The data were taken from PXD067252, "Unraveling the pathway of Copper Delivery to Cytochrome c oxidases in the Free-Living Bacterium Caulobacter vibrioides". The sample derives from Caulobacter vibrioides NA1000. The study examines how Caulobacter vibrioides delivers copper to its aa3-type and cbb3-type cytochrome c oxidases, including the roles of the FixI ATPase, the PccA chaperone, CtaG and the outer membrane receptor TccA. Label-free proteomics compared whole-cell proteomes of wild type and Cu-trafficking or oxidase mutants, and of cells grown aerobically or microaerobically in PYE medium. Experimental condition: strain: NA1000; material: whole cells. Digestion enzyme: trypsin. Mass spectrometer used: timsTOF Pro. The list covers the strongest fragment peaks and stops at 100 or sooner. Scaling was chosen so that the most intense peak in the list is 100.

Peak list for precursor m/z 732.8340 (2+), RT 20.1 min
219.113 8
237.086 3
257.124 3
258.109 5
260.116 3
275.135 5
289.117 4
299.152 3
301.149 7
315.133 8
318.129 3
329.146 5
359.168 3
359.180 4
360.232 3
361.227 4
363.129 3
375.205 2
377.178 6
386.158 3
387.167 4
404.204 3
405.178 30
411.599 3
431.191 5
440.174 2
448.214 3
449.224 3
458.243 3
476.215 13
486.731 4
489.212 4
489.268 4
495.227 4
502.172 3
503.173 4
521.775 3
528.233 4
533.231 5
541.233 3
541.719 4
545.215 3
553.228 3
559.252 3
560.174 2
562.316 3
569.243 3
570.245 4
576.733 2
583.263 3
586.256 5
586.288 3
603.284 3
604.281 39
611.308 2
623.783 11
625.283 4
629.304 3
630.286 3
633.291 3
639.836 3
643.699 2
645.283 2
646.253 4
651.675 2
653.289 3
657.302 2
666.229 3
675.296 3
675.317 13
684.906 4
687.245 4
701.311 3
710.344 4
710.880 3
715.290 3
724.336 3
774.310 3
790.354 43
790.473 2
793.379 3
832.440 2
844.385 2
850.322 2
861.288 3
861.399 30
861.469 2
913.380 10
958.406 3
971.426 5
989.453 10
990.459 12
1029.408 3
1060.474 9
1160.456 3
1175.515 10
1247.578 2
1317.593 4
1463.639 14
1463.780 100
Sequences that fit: {"FAAN(deam)AQAGEDEAAAK": "secure"}
Modified residues: deamidation on N4
Formula: C61H93N17O25
Monoisotopic mass: 1463.6529 Da
Precursor error: +0.4 ppm
Share of listed intensity explained: 44%
Cleavages seen: 8 of 14
Protein: NAD-specific glutamate dehydrogenase GdhZ (gdhZ, A0A0H3C571)
Position in protein: 1543-1557
Organism: Caulobacter vibrioides
Measured neutral mass: 1463.653 Da
Residues the ladder does not order: G8-D10, E11-K15
Labelled peaks: 219.11 (b(2)) | 257.12 (internal QAG) | 258.11 (internal AAN(deam)) | 315.13 (internal N(deam)AQ) | 329.15 (internal AAN(deam)A) | 387.17 (b(4)-H2O) | 405.18 (b(4)) | 476.22 (b(5)) | 489.27 (y(5)) | 495.23 (y(10)(2+)) | 586.26 (b(6)-H2O) | 586.29 (y(6)-H2O) | 604.28 (b(6)) | 623.78 (y(13)(2+)) | 657.30 (b(7)-H2O) | 675.32 (b(7)) | 790.35 (y(8)) | 861.40 (y(9)) | 958.41 (b(10)-H2O) | 989.45 (y(10)) | 990.46 (y(10) iso1) | 1060.47 (y(11)) | 1175.52 (y(12)) | 1317.59 (y(14))